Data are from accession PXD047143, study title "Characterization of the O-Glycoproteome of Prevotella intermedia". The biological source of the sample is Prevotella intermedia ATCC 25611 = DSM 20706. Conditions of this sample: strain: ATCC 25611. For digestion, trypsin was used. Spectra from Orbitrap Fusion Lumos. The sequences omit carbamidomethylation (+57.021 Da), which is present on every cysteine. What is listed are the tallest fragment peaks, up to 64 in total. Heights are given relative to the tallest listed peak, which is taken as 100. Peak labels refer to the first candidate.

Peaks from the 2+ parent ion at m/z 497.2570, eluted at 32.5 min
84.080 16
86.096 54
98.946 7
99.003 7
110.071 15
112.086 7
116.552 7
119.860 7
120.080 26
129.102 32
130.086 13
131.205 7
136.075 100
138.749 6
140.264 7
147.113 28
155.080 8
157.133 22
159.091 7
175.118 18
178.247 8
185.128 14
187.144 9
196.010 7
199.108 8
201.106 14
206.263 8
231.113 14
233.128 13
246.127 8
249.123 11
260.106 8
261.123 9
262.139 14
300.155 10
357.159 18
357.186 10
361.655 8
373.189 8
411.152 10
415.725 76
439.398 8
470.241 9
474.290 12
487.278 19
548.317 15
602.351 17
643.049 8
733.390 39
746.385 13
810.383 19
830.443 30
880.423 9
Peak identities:
147.113 → y1 +K
262.139 → y2 +D
474.290 → y4 +LV
602.351 → y5 +Q
733.390 → y6 +M
830.443 → y7 +P
415.725 → y7^2+
261.123 → b2 +YP
129.102 → y1-H2O
130.086 → y1-NH3
233.128 → a2
260.106 → int(MQ)
357.159 → int(PMQ)
373.189 → int(MQL)
470.241 → int(PMQL)
84.080 → Imm-K-NH3
86.096 → Imm-L/I
136.075 → Imm-Y
Ranking:
- YPMQLVDK (99%)
Modified residues: none
Molecular formula: C45H72N10O13S
Theoretical neutral mass: 992.5001 Da
Share of listed intensity explained: 57%
Cleavages seen: 6 of 7
Observed mass: 992.499 Da
Order not shown by the fragments: L5-V6